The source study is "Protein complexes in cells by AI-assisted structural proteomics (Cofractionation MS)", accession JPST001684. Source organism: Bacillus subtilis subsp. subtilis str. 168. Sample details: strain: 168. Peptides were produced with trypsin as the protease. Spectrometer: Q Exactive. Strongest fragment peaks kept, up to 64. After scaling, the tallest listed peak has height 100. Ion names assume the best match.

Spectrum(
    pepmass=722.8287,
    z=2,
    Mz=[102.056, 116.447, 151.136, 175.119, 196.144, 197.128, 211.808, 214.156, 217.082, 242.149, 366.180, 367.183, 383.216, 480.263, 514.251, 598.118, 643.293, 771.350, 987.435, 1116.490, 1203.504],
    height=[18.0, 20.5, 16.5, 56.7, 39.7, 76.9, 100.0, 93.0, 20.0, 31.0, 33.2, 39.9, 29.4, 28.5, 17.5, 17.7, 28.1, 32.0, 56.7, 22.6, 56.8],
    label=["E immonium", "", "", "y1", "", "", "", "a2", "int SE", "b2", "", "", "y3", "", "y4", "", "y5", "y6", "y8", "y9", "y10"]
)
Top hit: QLSESEQEMAHR
Confidence: confident
PTMs: none | Theoretical neutral mass: 1443.6412 Da | Error: +1.1 ppm | Intensity explained: 55% | Bonds covered: 8 of 11 | Protein's organism: Bacillus subtilis | Neutral mass: 1443.643 Da | Order taken from the database: Q1-L2, S5-E6, A10-H11